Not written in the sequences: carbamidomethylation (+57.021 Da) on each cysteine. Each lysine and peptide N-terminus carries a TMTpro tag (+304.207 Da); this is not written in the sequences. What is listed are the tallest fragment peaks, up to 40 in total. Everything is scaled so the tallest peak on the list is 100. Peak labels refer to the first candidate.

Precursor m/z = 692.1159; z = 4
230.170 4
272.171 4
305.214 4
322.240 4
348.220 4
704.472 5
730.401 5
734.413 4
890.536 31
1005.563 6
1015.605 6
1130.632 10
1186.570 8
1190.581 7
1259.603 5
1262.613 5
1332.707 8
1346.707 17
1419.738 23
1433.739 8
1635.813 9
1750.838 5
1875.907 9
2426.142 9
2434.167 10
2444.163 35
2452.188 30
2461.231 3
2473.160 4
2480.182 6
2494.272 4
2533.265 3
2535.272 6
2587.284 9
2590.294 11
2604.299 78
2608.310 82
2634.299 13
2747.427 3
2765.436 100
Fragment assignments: 272.171 is y2; 305.214 is intact tag; 704.472 is y3; 890.536 is y5; 1005.563 is y6; 1015.605 is b3; 1130.632 is b4; 1332.707 is y9; 1346.707 is b6; 1419.738 is y10; 1433.739 is b7; 1635.813 is y12; 1750.838 is y13; 1875.907 is b11; 2494.272 is b14; 2765.436 is prec
Hits: {"YKDDTDSPTEDGEKPR": "99%"}
Error: +0.3 ppm | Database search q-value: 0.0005 | Protein: E3 ubiquitin-protein ligase MGRN1 (Mgrn1, Q5XIQ4) | Location: 101-116 | Organism: Rattus norvegicus | Observed mass: 2764.434 Da | Residues whose order the peaks leave open: Y1-D3, T5-D6, P8-E10, G12-E13, P15-R16

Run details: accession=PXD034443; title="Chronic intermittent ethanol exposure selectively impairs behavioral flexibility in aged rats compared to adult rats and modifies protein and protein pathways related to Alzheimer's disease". Species: Rattus norvegicus. Conditions of this sample: material: hippocampus; time: aged (70 weeks old at start); tmt mix: ethanol gavage and water gavage rats; fraction: 19. The digest was prepared with trypsin. Recorded on Q Exactive HF.